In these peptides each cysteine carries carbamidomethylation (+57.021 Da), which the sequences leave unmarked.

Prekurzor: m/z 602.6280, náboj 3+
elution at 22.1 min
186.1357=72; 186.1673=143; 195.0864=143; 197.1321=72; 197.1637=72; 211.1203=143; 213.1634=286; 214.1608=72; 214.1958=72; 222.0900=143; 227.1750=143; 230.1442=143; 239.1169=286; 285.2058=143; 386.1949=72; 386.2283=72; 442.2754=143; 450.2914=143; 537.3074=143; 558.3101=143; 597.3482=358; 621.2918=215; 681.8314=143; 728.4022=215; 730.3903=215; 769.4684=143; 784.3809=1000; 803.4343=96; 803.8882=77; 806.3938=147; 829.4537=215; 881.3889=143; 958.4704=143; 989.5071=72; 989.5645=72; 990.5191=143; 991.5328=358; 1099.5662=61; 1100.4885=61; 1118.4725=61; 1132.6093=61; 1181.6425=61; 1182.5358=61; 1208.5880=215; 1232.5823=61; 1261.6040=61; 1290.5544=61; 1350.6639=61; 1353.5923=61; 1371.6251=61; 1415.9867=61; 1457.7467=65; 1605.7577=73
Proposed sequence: THPVYSYETMFFKR 99%
Formula: C85H120N20O22S | Calculated monoisotopic mass: 1804.8607 Da | Backbone bonds with an ion: 7 of 13 | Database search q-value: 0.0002 | Neutral mass: 1804.862 Da | Order taken from the database: T1-H2, P3-V4, S6-Y7, F11-R14
Fragment ions:
m/z 211.1203: a2
m/z 239.1169: b2
m/z 285.2058: y2-H2O
m/z 597.3482: y4
m/z 728.4022: y5
m/z 784.3809: y12^2
m/z 829.4537: y6
m/z 958.4704: y7
m/z 1208.5880: y9
m/z 1371.6251: y10

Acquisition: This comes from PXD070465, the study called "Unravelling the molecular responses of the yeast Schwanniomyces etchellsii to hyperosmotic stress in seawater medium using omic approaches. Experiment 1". Digest: trypsin. Measured on TripleTOF 6600+.